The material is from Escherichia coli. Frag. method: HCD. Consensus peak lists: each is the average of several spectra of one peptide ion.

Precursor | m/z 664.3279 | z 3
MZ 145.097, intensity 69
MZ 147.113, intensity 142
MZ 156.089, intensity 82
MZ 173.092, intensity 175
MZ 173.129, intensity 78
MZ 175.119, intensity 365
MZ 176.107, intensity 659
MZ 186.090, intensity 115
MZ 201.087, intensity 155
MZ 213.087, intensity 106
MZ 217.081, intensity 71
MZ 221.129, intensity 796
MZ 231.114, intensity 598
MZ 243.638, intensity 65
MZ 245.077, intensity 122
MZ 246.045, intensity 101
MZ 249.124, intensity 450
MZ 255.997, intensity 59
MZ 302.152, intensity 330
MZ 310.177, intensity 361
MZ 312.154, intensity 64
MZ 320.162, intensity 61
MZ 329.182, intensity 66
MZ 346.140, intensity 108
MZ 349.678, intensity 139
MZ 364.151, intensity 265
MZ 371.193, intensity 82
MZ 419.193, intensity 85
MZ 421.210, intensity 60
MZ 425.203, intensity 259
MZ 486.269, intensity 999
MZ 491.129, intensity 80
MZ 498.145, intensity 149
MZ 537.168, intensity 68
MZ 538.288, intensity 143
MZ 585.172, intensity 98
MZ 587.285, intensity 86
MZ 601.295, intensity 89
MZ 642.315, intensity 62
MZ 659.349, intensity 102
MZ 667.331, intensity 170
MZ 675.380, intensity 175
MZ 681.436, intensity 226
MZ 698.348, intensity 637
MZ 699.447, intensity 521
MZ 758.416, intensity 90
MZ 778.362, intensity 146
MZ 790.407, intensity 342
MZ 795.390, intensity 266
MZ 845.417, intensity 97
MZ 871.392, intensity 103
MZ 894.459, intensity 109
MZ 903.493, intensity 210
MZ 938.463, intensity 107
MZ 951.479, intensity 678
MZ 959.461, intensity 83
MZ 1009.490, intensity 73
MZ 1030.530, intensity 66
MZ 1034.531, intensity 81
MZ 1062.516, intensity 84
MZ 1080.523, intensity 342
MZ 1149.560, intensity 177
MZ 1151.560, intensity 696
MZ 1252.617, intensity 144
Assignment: KFC[Carbamidomethyl]RFTAEGVQEIDYK (prob. 0.98)
PTMs: carbamidomethylation on C3
Elemental formula: C89H135N23O27S
Calculated monoisotopic mass: 1989.9618 Da
Cleavages seen: 11 of 15
Taxon: Escherichia coli
Residues the ladder does not order: K1-F5
Matched peaks:
MZ 145.097, intensity 69, ion ?
MZ 147.113, intensity 142, ion y1
MZ 156.089, intensity 82, ion ?
MZ 173.092, intensity 175, ion ?
MZ 173.129, intensity 78, ion ?
MZ 175.119, intensity 365, ion ?
MZ 176.107, intensity 659, ion ?
MZ 186.090, intensity 115, ion ?
MZ 201.087, intensity 155, ion ?
MZ 213.087, intensity 106, ion ?
MZ 217.081, intensity 71, ion ?
MZ 221.129, intensity 796, ion ?
MZ 231.114, intensity 598, ion ?
MZ 243.638, intensity 65, ion ?
MZ 245.077, intensity 122, ion ?
MZ 246.045, intensity 101, ion ?
MZ 249.124, intensity 450, ion ?
MZ 255.997, intensity 59, ion ?
MZ 302.152, intensity 330, ion int. FTA-H2O
MZ 310.177, intensity 361, ion y2
MZ 312.154, intensity 64, ion ?
MZ 320.162, intensity 61, ion int. FTA
MZ 329.182, intensity 66, ion ?
MZ 346.140, intensity 108, ion ?
MZ 349.678, intensity 139, ion ?
MZ 364.151, intensity 265, ion ?
MZ 371.193, intensity 82, ion int. QEI
MZ 419.193, intensity 85, ion ?
MZ 421.210, intensity 60, ion ?
MZ 425.203, intensity 259, ion y3
MZ 486.269, intensity 999, ion ?
MZ 491.129, intensity 80, ion ?
MZ 498.145, intensity 149, ion ?
MZ 537.168, intensity 68, ion ?
MZ 538.288, intensity 143, ion y4
MZ 585.172, intensity 98, ion ?
MZ 587.285, intensity 86, ion ?
MZ 601.295, intensity 89, ion ?
MZ 642.315, intensity 62, ion ?
MZ 659.349, intensity 102, ion ?
MZ 667.331, intensity 170, ion y5
MZ 675.380, intensity 175, ion ?
MZ 681.436, intensity 226, ion ?
MZ 698.348, intensity 637, ion ?
MZ 699.447, intensity 521, ion ?
MZ 758.416, intensity 90, ion ?
MZ 778.362, intensity 146, ion ?
MZ 790.407, intensity 342, ion ?
MZ 795.390, intensity 266, ion y6
MZ 845.417, intensity 97, ion ?
MZ 871.392, intensity 103, ion ?
MZ 894.459, intensity 109, ion y7
MZ 903.493, intensity 210, ion ?
MZ 938.463, intensity 107, ion ?
MZ 951.479, intensity 678, ion y8
MZ 959.461, intensity 83, ion ?
MZ 1009.490, intensity 73, ion ?
MZ 1030.530, intensity 66, ion ?
MZ 1034.531, intensity 81, ion ?
MZ 1062.516, intensity 84, ion y9-H2O
MZ 1080.523, intensity 342, ion y9
MZ 1149.560, intensity 177, ion ?
MZ 1151.560, intensity 696, ion y10
MZ 1252.617, intensity 144, ion y11